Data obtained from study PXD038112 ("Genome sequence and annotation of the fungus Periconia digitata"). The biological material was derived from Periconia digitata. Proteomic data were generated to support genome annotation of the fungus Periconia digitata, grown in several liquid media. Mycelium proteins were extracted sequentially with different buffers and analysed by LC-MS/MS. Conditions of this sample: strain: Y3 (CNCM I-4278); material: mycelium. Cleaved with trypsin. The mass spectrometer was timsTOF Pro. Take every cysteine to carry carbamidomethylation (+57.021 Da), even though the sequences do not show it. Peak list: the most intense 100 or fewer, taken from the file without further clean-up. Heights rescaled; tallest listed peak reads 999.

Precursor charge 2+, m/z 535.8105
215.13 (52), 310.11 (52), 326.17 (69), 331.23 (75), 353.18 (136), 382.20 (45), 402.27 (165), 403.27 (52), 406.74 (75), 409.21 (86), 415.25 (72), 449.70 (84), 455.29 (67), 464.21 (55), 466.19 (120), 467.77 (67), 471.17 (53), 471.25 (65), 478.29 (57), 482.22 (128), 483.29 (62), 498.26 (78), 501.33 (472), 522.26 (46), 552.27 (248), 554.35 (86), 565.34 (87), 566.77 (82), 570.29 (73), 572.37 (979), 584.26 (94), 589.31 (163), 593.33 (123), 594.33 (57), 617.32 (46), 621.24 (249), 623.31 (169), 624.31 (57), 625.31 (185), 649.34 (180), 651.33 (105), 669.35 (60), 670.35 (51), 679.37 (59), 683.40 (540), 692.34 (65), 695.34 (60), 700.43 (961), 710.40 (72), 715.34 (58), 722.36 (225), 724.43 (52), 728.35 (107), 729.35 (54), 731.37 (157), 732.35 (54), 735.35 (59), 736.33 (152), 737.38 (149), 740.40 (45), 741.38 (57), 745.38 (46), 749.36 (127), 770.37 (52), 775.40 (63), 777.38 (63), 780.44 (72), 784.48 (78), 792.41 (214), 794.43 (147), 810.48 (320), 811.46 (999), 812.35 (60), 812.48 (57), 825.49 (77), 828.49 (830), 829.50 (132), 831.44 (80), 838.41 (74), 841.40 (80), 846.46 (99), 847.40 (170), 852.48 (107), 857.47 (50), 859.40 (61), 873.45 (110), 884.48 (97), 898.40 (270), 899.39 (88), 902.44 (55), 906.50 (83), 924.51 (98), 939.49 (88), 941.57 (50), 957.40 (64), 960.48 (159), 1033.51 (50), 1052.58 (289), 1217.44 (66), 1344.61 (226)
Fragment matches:
331.23  y3
402.27  y4
501.33  y5
572.37  y6
700.43  y7
828.49  y8
941.57  y9
570.29  b5
669.35  b6
740.40  b7
924.51  b9
683.40  y7-NH3
811.46  y8-NH3
353.18  b3-H2O
482.22  b4-NH3
552.27  b5-H2O
651.33  b6-H2O
906.50  b9-H2O
215.13  a2
670.35  b6 M+1
829.50  y8 M+1
Best match: ELQQAVALAK
Conf.: very strong, 99%
PTMs: none | Theoretical neutral mass: 1069.6132 Da | Mass error: -6.3 ppm | Share of listed intensity explained: 45% | Backbone bonds with an ion: 8 of 9 | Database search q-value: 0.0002 | From protein: Autophagy-related protein 11 (PDIGIT_LOCUS13639, A0A9W4UPC5) | Precursor neutral mass: 1069.606 Da | Order not fixed by the main ion series: L8-A9
Likely interfering peptide: HGDVITIHPCPDIK, charge 3, m/z 534.60; its peaks: b3 310.11, b5 522.26, b6 623.31, b8 873.45